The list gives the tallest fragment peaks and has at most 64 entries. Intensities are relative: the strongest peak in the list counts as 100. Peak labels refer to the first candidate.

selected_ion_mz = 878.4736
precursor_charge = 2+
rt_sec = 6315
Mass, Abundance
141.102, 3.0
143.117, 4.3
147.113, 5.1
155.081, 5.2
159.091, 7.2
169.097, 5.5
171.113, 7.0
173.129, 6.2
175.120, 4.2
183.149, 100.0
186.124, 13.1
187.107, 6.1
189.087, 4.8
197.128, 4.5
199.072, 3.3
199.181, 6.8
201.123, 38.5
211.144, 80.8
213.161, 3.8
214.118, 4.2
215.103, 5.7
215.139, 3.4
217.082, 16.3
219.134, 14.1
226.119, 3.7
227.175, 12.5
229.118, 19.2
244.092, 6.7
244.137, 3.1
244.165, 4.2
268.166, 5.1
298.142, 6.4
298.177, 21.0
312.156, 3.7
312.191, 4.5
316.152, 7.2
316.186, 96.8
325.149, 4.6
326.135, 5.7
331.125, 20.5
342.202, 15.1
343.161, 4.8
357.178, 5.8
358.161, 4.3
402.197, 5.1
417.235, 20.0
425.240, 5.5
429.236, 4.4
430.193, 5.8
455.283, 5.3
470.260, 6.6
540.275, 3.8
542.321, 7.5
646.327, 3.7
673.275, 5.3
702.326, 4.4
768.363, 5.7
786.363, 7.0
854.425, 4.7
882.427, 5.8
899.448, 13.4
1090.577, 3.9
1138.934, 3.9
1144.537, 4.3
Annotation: 189.09 a2 | 199.07 b2-H2O | 201.12 y2-H2O | 217.08 b2 | 219.13 y2 | 298.14 internal DVT-H2O | 298.18 y3-H2O | 312.19 internal TPL | 316.15 internal DVT | 316.19 y3 | 325.15 internal ENV-H2O | 331.13 b3 | 342.20 internal DLL | 343.16 internal ENV | 357.18 internal QDL | 402.20 a4 | 417.24 y4 | 429.24 internal LDVT | 430.19 b4 | 455.28 internal DLLL | 470.26 internal QDLL | 673.28 b6 | 786.36 b7 | 882.43 b8-NH3 | 899.45 b8
Assignment: SENVQDLLLLDVTPLS
Confidence: firm
Other possibilities: -
Modified residues: none; Molecular formula: C77H130N18O28; Theoretical neutral mass: 1754.9302 Da; Intensity explained: 47%; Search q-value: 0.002

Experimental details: Sampled organism(s): Equus caballus. The peptides result from digestion with trypsin. Note that fragmentation was by HCD.